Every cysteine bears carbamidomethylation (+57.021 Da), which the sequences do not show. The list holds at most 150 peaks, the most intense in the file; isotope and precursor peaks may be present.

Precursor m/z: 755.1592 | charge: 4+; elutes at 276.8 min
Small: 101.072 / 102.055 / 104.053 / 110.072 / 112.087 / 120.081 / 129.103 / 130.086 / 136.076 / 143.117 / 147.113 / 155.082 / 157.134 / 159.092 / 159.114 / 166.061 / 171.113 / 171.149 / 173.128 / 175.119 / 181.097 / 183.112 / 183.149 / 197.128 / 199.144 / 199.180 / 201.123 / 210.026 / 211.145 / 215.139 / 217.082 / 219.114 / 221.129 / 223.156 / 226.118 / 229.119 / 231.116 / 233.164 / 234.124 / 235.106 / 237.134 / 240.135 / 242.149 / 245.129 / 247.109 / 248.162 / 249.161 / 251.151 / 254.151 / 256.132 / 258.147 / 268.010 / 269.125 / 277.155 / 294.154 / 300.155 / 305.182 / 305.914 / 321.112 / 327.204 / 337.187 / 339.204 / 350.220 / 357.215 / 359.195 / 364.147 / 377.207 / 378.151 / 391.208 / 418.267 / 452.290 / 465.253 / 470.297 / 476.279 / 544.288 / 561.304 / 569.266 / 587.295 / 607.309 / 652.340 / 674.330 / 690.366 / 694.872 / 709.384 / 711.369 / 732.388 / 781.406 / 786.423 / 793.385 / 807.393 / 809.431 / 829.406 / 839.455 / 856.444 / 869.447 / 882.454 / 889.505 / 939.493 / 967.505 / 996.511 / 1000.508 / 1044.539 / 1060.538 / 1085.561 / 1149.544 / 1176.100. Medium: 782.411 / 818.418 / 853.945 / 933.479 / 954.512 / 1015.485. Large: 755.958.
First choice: VVLDKLDFPNGLAFTPDRDAILMVETK
Confidence: 0.90
Calculated monoisotopic mass: 3016.5943 Da; Error: +4.4 ppm; Intensity explained: 20%; Backbone bonds with an ion: 9 of 26; Organism: Toxoplasma gondii; Measured neutral mass: 3016.608 Da; Order taken from the database: L3-F8, P9-L12, F14-L22
Ions assigned:
y1 147.113
y2 248.162
y3 377.207
y4 476.279
y5 607.309
y14^2 818.418
y15^2 853.945
y19^2 1044.539
b2 199.144
y1-H2O 129.103
y1-NH3 130.086
y3-H2O 359.195
y14-H2O^2 809.431
a2 171.149
internal GLA 242.149
internal PNG 269.125
internal DAI 300.155
internal LDK 357.215
internal LDKL 470.297
imm. E 102.055
imm. M 104.053
imm. R-NH3 112.087
imm. F 120.081
Another precursor seems to contribute: IHVNTSFTDVSEFLEHLM[Oxidation]K/3 at m/z 755.04, with b2 251.151, b3 350.220, b6 652.340, y6 786.423, b9 1015.485

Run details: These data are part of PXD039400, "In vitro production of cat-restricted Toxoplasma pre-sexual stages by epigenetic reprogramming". Species listed for the study: Homo sapiens and Toxoplasma gondii RH. The study tests whether the transcription factors AP2XII-1 and AP2XI-2 repress merozoite genes in Toxoplasma tachyzoites. Human fibroblasts were infected with an RH strain in which both factors carry auxin-inducible degrons. The cells were treated with indole-3-acetic acid for 24, 32 or 48 h or mock-treated, and whole-proteome changes were measured in three biological replicates per condition. Sample details: strain: RH AP2XII-1 mAID / AP2XI-2 mAID; material: infected human foreskin fibroblast cells; genotype: AP2XII-1 and AP2XI-2 conditional double knockdown (auxin-inducible degron); treatment: indole-3-acetic acid (AP2 depletion); time: 48 h; medium: DMEM with 10% fetal bovine serum. Protease: trypsin. For these measurements the instrument was Q Exactive HF.